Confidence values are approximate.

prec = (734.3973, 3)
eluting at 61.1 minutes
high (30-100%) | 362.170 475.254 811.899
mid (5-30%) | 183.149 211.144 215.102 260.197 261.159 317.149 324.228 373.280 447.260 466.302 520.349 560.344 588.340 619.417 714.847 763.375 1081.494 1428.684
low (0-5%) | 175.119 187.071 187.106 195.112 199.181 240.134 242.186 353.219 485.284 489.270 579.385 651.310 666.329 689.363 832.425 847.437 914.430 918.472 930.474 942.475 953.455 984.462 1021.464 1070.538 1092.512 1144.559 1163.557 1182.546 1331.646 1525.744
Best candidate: AAPLLLPPPPAAMETGKENGAR (confidence 0.99)
Modifications: none; Chemical formula: C97H161N27O29S; Calculated mass: 2200.1674 Da; Share of listed intensity explained: 24%; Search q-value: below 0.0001; Species: Mus musculus; Precursor neutral mass: 2200.170 Da
Peaks accounted for: 175.119 y1 | 240.134 b3 | 324.228 internal PLL | 353.219 b4 | 466.302 b5 | 579.385 b6 | 666.329 y13^2 | 714.847 y14^2 | 763.375 y15^2 | 811.899 y16^2 | 832.425 y8 | 1092.512 y10 | 1163.557 y11 | 1331.646 y13 | 1428.684 y14 | 1525.744 y15

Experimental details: The sample analysed here came from Mus musculus. Recorded for this sample: material: nuclear extract; extract: GFP-trap immunoprecipitate. Enzymatic digestion was performed using trypsin. Instrument and fragmentation method: Q Exactive HF-X, HCD.